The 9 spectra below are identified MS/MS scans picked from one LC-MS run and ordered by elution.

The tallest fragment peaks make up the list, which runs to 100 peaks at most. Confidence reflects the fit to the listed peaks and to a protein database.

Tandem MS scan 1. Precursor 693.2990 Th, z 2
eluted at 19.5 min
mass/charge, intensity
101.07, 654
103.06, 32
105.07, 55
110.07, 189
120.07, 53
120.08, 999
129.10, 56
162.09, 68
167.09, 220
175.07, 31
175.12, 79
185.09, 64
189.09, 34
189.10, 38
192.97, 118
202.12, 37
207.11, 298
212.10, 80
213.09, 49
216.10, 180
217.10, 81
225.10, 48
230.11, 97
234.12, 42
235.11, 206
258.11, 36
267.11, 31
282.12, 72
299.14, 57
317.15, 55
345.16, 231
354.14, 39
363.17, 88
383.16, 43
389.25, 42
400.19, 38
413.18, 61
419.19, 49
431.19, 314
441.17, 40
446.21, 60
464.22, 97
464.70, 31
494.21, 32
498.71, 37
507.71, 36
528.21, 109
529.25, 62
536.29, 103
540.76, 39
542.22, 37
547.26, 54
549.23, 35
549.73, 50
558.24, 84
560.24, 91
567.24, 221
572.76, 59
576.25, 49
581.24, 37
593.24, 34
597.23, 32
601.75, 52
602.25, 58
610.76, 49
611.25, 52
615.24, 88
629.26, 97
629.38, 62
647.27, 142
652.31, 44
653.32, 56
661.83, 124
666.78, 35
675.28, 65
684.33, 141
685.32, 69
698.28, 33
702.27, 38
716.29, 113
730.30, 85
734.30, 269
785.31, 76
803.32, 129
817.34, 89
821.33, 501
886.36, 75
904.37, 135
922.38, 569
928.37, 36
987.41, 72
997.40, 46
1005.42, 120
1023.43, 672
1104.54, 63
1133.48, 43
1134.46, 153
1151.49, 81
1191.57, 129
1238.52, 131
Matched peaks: {"y(1)": 120.07, "y(4)": 431.19, "y(5)": 560.24, "y(6)": 647.27, "y(7)": 734.30, "y(8)": 821.33, "y(9)": 922.38, "y(10)": 1023.43, "y(11)": 1151.49, "y(11)++": 576.25, "y(12)": 1238.52, "b(2)": 235.11, "b(3)": 363.17, "b(4)": 464.22, "y(2)-H2O": 189.09, "y(4)-H2O": 413.18, "y(5)-H2O": 542.22, "y(6)-H2O": 629.26, "y(7)-H2O": 716.29, "y(8)-H2O": 803.32, "y(9)-H2O": 904.37, "y(10)-H2O": 1005.42, "y(11)-H2O": 1133.48, "y(11)-NH3": 1134.46, "y(11)-H2O++": 567.24, "y(12)-H2O++": 610.76, "y(12)-NH3++": 611.25, "b(2)-H2O": 217.10, "b(3)-H2O": 345.16, "b(4)-H2O": 446.21, "b(5)-H2O": 547.26, "b(11)-H2O++": 581.24, "a(2)": 207.11, "internal SS": 175.07, "internal QT-CO": 202.12, "internal QT-H2O": 212.10, "internal SQ": 216.10, "internal HS": 225.10, "internal QT": 230.11, "internal Q[Deamidated]H": 267.11, "internal SQT-H2O": 299.14, "internal SQT": 317.15, "internal SQ[Deamidated]H": 354.14, "internal SSQ[Deamidated]H": 441.17, "imm(Q)": 101.07, "imm(H)": 110.07, "imm(F)": 120.08}
Peptide: FSQTTSSSQ[Deamidated]HSST, almost certain, 99%
Monoisotopic mass: 1384.5743 Da | Taxon: Homo sapiens | Residues the ladder does not order: H10-S12

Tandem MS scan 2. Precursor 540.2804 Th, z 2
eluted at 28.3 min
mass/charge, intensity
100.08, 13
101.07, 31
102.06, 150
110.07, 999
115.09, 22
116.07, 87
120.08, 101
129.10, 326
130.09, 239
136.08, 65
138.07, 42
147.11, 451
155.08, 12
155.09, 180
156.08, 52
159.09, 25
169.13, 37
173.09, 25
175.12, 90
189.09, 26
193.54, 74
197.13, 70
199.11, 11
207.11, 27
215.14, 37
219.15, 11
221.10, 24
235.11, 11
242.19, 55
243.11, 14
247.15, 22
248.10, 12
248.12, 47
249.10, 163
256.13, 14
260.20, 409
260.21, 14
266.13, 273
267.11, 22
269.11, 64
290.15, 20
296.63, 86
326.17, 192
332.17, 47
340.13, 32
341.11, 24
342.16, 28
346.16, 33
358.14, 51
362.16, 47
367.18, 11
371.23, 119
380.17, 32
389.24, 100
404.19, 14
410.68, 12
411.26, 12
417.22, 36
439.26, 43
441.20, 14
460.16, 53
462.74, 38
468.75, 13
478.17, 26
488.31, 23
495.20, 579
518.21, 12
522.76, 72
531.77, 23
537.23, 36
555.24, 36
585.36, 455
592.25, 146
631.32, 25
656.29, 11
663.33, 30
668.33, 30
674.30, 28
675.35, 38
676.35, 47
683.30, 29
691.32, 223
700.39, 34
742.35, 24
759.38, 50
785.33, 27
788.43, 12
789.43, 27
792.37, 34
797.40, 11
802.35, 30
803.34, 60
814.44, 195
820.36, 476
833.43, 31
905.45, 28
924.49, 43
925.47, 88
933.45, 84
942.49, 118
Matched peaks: {"y(1)": 147.11, "y(2)": 260.20, "y(3)": 389.24, "y(4)": 488.31, "y(5)": 585.36, "y(6)": 700.39, "y(7)": 814.44, "y(8)": 942.49, "b(2)": 266.13, "b(3)": 380.17, "b(4)": 495.20, "b(4)++": 248.10, "b(5)": 592.25, "b(5)++": 296.63, "b(6)": 691.32, "b(6)++": 346.16, "b(7)": 820.36, "b(7)++": 410.68, "b(8)": 933.45, "y(1)-H2O": 129.10, "y(1)-NH3": 130.09, "y(2)-H2O": 242.19, "y(3)-H2O": 371.23, "y(7)-NH3": 797.40, "y(8)-H2O": 924.49, "y(8)-NH3": 925.47, "y(8)-H2O++": 462.74, "b(2)-H2O": 248.12, "b(2)-NH3": 249.10, "b(3)-H2O": 362.16, "b(4)-NH3": 478.17, "b(6)-NH3": 674.30, "b(7)-H2O": 802.35, "b(7)-NH3": 803.34, "a(6)": 663.33, "a(7)": 792.37, "a(8)": 905.45, "p-NH3++": 531.77, "internal PV-CO": 169.13, "internal PV": 197.13, "internal QN": 243.11, "internal PVE": 326.17, "internal QND": 358.14, "internal PVEI": 439.26, "internal DPVE": 441.20, "imm(Q)": 101.07, "imm(E)": 102.06, "imm(H)": 110.07}
Peptide: HQNDPVEIK, almost certain, 99%
Monoisotopic mass: 1078.5407 Da | Taxon: Homo sapiens | Residues the ladder does not order: none

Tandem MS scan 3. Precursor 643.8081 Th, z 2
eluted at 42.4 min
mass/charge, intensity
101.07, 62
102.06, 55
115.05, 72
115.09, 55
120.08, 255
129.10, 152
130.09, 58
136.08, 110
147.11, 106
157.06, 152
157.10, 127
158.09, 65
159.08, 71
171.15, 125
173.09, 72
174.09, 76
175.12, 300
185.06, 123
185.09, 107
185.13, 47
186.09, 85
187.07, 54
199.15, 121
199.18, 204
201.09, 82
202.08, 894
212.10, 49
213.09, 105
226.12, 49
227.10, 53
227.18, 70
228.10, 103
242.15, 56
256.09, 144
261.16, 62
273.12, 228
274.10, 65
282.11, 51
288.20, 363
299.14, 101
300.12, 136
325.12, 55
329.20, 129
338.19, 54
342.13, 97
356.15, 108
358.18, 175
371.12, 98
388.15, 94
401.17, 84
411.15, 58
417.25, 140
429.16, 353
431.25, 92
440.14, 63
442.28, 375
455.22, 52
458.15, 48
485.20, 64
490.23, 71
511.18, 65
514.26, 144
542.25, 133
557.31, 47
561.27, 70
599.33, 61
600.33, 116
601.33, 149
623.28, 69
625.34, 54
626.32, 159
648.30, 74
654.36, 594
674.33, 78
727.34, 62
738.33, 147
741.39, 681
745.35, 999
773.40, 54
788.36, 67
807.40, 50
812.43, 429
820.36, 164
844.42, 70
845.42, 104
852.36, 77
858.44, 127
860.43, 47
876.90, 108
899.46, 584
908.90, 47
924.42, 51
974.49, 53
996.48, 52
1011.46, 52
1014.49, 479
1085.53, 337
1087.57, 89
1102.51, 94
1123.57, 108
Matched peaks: {"y(1)": 175.12, "y(3)": 329.20, "y(4)": 442.28, "y(5)": 557.31, "y(6)": 654.36, "y(7)": 741.39, "y(8)": 812.43, "y(9)": 899.46, "y(10)": 1014.49, "y(11)": 1085.53, "b(2)": 202.08, "b(3)": 273.12, "b(4)": 388.15, "y(1)-NH3": 158.09, "y(10)-H2O": 996.48, "b(2)-NH3": 185.06, "b(3)-NH3": 256.09, "b(4)-NH3": 371.12, "b(5)-NH3": 458.15, "a(2)": 174.09, "internal SP-CO": 157.10, "internal SA": 159.08, "internal SP": 185.09, "internal NA": 186.09, "internal AD": 187.07, "internal PD": 213.09, "internal ADS": 274.10, "internal SPD-H2O": 282.11, "internal SPD": 300.12}
Peptide: SNADSASPDLGPR, almost certain, 99%
Monoisotopic mass: 1285.5899 Da | Taxon: Homo sapiens | Residues the ladder does not order: S1-N2, G11-P12

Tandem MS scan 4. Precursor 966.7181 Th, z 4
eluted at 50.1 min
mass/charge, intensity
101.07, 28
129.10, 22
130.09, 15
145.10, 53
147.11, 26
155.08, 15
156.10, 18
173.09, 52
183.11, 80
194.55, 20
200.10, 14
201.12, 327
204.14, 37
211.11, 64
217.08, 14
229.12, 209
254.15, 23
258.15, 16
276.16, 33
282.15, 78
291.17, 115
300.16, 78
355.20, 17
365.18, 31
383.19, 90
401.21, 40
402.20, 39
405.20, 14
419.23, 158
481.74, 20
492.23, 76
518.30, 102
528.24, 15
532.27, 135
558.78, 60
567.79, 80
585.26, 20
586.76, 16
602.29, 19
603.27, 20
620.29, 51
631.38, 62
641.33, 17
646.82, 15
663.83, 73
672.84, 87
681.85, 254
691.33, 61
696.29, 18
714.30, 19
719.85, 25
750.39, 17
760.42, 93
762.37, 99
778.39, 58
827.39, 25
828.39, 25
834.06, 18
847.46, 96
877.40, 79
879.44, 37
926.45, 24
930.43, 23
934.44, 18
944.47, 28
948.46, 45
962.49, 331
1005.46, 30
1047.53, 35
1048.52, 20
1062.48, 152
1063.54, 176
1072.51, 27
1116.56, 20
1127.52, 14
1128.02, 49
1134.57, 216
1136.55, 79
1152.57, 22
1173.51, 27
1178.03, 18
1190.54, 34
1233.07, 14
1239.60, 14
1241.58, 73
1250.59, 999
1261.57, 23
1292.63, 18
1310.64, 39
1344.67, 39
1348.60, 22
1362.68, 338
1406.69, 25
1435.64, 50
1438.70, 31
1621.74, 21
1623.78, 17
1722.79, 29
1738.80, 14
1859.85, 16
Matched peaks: {"y(1)": 147.11, "y(2)": 276.16, "y(3)": 405.20, "y(4)": 492.23, "y(5)": 620.29, "y(6)": 691.33, "y(7)": 762.37, "y(8)": 877.40, "y(9)": 1005.46, "y(10)": 1062.48, "y(11)": 1190.54, "y(12)": 1261.57, "y(13)": 1348.60, "y(14)": 1435.64, "y(16)": 1621.74, "y(17)": 1722.79, "y(18)": 1859.85, "y(18)++": 930.43, "y(21)++": 1072.51, "y(24)++": 1250.59, "y(24)+++": 834.06, "y(1)-H2O": 129.10, "y(1)-NH3": 130.09, "y(2)-H2O": 258.15, "y(5)-NH3": 603.27, "y(11)-NH3": 1173.51, "y(11)-H2O++": 586.76, "y(22)-H2O++": 1127.52, "y(22)-NH3++": 1128.02, "y(24)-H2O++": 1241.58, "imm(Q)": 101.07}
Peptide: [Acetyl]-DDHSRETVILRLDQGNLHTSVSSAQGQDAAQSEEK, almost certain, 99%
Monoisotopic mass: 3862.8318 Da | Taxon: Homo sapiens | Residues the ladder does not order: D1-R11, L12-Q14, G15-L17, S20-V21

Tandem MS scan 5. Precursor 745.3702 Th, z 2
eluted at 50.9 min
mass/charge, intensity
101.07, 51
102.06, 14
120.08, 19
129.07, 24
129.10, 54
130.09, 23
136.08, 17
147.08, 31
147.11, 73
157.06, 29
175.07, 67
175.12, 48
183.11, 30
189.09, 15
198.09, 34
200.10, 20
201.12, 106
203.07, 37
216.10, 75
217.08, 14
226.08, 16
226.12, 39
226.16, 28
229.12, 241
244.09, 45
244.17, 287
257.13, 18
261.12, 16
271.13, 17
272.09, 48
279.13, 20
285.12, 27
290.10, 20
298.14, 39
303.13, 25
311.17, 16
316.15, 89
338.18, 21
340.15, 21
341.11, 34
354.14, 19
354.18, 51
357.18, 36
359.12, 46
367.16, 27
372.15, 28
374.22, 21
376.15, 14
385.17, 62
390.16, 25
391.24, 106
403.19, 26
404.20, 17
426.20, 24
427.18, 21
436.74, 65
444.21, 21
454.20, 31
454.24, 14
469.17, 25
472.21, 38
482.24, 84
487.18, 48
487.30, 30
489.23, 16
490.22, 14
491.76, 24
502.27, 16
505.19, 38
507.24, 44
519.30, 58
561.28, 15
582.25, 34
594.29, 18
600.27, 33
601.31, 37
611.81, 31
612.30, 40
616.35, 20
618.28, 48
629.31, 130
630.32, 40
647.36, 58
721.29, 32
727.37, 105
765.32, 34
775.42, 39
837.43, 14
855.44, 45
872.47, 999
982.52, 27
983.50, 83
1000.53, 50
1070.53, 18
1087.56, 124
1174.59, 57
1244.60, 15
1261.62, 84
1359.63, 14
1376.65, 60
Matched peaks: {"y(1)": 147.11, "y(2)": 244.17, "y(3)": 391.24, "y(4)": 519.30, "y(5)": 647.36, "y(6)": 775.42, "y(7)": 872.47, "y(7)++": 436.74, "y(8)": 1000.53, "y(9)": 1087.56, "y(10)": 1174.59, "y(11)": 1261.62, "y(12)": 1376.65, "b(2)": 229.12, "b(3)": 316.15, "b(4)": 403.19, "b(5)": 490.22, "b(6)": 618.28, "y(1)-H2O": 129.10, "y(1)-NH3": 130.09, "y(2)-H2O": 226.16, "y(4)-NH3": 502.27, "y(7)-NH3": 855.44, "y(8)-NH3": 983.50, "y(9)-NH3": 1070.53, "y(11)-NH3": 1244.60, "y(12)-NH3": 1359.63, "b(3)-H2O": 298.14, "b(4)-H2O": 385.17, "b(5)-H2O": 472.21, "b(6)-H2O": 600.27, "a(2)": 201.12, "internal SS-CO": 147.08, "internal SS-H2O": 157.06, "internal SS": 175.07, "internal SQ-H2O": 198.09, "internal DS": 203.07, "internal SQ": 216.10, "internal QP": 226.12, "internal QQ": 257.13, "internal DSS-H2O": 272.09, "internal SSQ-H2O": 285.12, "internal DSS": 290.10, "internal SSQ": 303.13, "internal QPQ": 354.18, "internal SSSQ": 390.16, "internal QQF": 404.20, "internal QPQQ": 482.24, "internal PQQQF": 629.31, "imm(Q)": 101.07, "imm(F)": 120.08}
Peptide: IDSSSQPQQQFPK, almost certain, 99%
Monoisotopic mass: 1488.7209 Da | Taxon: Homo sapiens | Residues the ladder does not order: none

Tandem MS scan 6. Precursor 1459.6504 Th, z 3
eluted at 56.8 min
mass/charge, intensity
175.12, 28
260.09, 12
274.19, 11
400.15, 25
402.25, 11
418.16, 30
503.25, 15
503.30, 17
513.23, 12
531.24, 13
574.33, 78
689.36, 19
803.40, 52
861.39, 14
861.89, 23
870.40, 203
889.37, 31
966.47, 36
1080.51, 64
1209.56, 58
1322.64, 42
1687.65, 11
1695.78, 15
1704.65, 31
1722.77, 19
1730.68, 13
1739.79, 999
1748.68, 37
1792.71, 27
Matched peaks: {"y(1)": 175.12, "y(2)": 274.19, "y(3)": 402.25, "y(4)": 503.30, "y(5)": 574.33, "y(6)": 689.36, "y(7)": 803.40, "y(8)": 966.47, "y(9)": 1080.51, "y(10)": 1209.56, "y(11)": 1322.64, "y(16)": 1739.79, "y(16)++": 870.40, "y(16)-NH3": 1722.77, "y(16)-H2O++": 861.39, "y(16)-NH3++": 861.89, "internal SGD": 260.09}
Peptide: [Acetyl]-NPGSRDFPAVPYSGWDFNDGKC[Carbamidomethyl]KTGSGDIENYNDATQVR, highly likely, 90%
Monoisotopic mass: 4375.9465 Da | Residues the ladder does not order: N1-K23, T24-D28

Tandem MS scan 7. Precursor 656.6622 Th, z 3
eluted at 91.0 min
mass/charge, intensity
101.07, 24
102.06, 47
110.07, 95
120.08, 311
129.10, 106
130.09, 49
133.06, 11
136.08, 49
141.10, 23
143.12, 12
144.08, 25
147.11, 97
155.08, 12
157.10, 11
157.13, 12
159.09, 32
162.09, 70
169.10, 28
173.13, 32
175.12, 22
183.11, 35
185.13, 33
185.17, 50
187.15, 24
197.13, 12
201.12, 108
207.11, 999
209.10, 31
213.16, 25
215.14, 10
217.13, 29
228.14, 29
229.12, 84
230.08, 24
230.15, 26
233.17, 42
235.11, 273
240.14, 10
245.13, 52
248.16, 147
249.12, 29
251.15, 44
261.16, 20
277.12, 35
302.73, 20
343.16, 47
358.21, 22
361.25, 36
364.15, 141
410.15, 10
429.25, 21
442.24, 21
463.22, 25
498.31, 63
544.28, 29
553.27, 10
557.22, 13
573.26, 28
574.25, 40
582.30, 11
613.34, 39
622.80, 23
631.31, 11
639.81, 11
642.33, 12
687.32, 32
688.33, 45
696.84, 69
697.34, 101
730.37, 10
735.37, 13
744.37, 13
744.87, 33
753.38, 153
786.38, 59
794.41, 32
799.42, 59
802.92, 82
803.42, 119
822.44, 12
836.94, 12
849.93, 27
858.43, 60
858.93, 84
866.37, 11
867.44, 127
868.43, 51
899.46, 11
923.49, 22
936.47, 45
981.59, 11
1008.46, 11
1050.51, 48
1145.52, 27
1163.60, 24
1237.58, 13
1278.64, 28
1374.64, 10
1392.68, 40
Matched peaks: {"y(1)": 147.11, "y(2)": 248.16, "y(3)": 361.25, "y(4)": 498.31, "y(6)": 799.42, "y(7)": 936.47, "y(8)": 1050.51, "y(9)": 1163.60, "y(9)++": 582.30, "y(10)": 1278.64, "y(10)++": 639.81, "y(11)": 1392.68, "y(11)++": 696.84, "y(12)++": 753.38, "y(13)++": 802.92, "y(14)++": 867.44, "b(2)": 235.11, "b(3)": 364.15, "b(4)": 463.22, "y(1)-H2O": 129.10, "y(1)-NH3": 130.09, "y(2)-H2O": 230.15, "y(10)-NH3++": 631.31, "y(11)-NH3++": 688.33, "y(12)-H2O++": 744.37, "y(12)-NH3++": 744.87, "y(13)-NH3++": 794.41, "y(14)-H2O++": 858.43, "y(14)-NH3++": 858.93, "a(2)": 207.11, "internal VI-CO": 185.17, "internal IT-CO": 187.15, "internal IT-H2O": 197.13, "internal EV-CO": 201.12, "internal VI": 213.16, "internal IT": 215.14, "internal IN": 228.14, "internal EV": 229.12, "internal ND": 230.08, "internal FE-CO": 249.12, "internal HI": 251.15, "internal FE": 277.12, "internal IND": 343.16, "imm(E)": 102.06, "imm(H)": 110.07, "imm(F)": 120.08, "imm(W)": 159.09, "y(11)++ M+1": 697.34, "y(13)++ M+1": 803.42}
Peptide: SFEVINDLNHWDHITK, almost certain, 99%
Monoisotopic mass: 1966.9537 Da | Taxon: Homo sapiens | Residues the ladder does not order: S1-F2, W11-D12

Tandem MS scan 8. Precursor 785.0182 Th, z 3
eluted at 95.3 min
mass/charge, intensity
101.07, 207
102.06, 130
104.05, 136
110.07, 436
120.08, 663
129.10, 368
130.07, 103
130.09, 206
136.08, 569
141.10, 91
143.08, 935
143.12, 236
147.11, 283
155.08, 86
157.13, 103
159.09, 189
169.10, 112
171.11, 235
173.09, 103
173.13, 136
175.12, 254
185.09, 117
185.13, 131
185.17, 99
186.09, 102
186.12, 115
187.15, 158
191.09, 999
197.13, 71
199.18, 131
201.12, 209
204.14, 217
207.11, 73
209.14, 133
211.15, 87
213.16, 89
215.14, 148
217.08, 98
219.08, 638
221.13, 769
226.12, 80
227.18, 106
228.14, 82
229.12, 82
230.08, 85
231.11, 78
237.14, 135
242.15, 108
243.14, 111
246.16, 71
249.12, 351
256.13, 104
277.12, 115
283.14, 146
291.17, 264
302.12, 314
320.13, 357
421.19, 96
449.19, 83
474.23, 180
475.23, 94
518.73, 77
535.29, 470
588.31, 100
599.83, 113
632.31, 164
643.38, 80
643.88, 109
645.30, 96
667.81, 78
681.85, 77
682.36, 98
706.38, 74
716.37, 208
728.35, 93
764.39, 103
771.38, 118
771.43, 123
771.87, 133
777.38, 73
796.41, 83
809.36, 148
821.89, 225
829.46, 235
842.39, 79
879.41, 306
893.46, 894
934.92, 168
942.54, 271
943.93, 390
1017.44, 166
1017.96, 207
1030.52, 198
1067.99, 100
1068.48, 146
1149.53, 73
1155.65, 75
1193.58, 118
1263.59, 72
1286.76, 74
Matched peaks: {"y(1)": 147.11, "y(2)": 204.14, "y(3)": 291.17, "y(5)": 535.29, "y(6)": 682.36, "y(7)": 796.41, "y(8)": 893.46, "y(9)": 1030.52, "y(10)": 1193.58, "y(14)++": 821.89, "y(15)++": 879.41, "y(16)++": 943.93, "y(18)++": 1067.99, "b(2)": 219.08, "b(3)": 320.13, "y(1)-H2O": 129.10, "y(1)-NH3": 130.09, "y(2)-H2O": 186.12, "y(16)-H2O++": 934.92, "b(3)-H2O": 302.12, "b(4)-H2O": 449.19, "a(2)": 191.09, "internal DT": 217.08, "internal TF-CO": 221.13, "internal TF-H2O": 231.11, "internal TF": 249.12, "internal FE": 277.12, "imm(E)": 102.06, "imm(M)": 104.05, "imm(H)": 110.07, "imm(F)": 120.08, "imm(Y)": 136.08, "y(18)++ M+1": 1068.48}
Peptide: SMTFEDTSNFYHPNFPFSGK, almost certain, 99%
Monoisotopic mass: 2352.0157 Da | Taxon: Homo sapiens | Residues the ladder does not order: S1-M2, T7-F10, P16-F17

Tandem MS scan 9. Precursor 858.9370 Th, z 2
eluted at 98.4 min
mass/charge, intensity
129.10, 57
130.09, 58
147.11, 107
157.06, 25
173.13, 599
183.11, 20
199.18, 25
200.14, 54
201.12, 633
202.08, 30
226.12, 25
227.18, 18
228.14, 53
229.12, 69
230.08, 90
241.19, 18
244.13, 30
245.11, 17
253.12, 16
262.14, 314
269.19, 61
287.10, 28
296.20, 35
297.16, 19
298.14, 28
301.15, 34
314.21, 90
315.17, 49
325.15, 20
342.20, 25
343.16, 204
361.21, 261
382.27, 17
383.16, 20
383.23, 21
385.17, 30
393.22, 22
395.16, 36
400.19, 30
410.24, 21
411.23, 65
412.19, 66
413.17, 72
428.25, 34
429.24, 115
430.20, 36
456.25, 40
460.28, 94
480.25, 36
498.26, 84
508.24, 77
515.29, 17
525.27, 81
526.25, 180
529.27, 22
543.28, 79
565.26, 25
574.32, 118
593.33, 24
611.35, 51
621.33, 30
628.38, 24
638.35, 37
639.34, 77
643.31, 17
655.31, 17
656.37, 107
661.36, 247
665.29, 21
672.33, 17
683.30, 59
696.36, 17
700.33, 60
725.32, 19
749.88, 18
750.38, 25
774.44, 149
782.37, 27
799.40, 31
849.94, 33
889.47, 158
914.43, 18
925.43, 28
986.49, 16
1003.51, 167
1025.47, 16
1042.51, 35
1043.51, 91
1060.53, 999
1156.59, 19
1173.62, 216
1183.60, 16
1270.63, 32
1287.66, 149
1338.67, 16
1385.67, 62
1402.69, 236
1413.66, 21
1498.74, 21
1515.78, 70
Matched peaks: {"y(1)": 147.11, "y(2)": 262.14, "y(3)": 361.21, "y(4)": 460.28, "y(5)": 574.32, "y(6)": 661.36, "y(7)": 774.44, "y(8)": 889.47, "y(9)": 1003.51, "y(10)": 1060.53, "y(11)": 1173.62, "y(12)": 1287.66, "y(13)": 1402.69, "y(14)": 1515.78, "b(2)": 201.12, "b(3)": 314.21, "b(4)": 429.24, "b(5)": 543.28, "b(6)": 656.37, "y(1)-H2O": 129.10, "y(1)-NH3": 130.09, "y(2)-H2O": 244.13, "y(2)-NH3": 245.11, "y(9)-NH3": 986.49, "y(10)-NH3": 1043.51, "y(11)-NH3": 1156.59, "y(12)-NH3": 1270.63, "y(13)-NH3": 1385.67, "y(14)-NH3": 1498.74, "y(14)-NH3++": 749.88, "b(2)-H2O": 183.11, "b(3)-H2O": 296.20, "b(4)-H2O": 411.23, "b(5)-H2O": 525.27, "b(5)-NH3": 526.25, "b(6)-H2O": 638.35, "b(6)-NH3": 639.34, "b(7)-NH3": 696.36, "b(9)-NH3": 925.43, "b(13)-NH3": 1338.67, "a(2)": 173.13, "a(5)": 515.29, "p-NH3++": 849.94, "internal LL-CO": 199.18, "internal NL-CO": 200.14, "internal SN": 202.08, "internal LL": 227.18, "internal NL": 228.14, "internal LD": 229.12, "internal DN": 230.08, "internal GND": 287.10, "internal LSN-H2O": 297.16, "internal SNV": 301.15, "internal LSN": 315.17, "internal LLD": 342.20, "internal LDN": 343.16, "internal DNLG": 400.19, "internal NDLS": 430.20, "internal LLDN": 456.25, "y(14)-NH3++ M+1": 750.38}
Peptide: SLLDNLGNDLSNVVDK selected as M+1, highly likely, 90%
Monoisotopic mass: 1714.8737 Da | Taxon: Homo sapiens | Residues the ladder does not order: S1-L2

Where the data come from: The specimen is from Homo sapiens. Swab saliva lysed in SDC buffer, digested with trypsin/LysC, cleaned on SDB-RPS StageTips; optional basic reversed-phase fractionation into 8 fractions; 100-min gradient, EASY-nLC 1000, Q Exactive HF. Sample details: material: saliva; clinical group: healthy; fraction: 7. MS2 fragmentation method: HCD.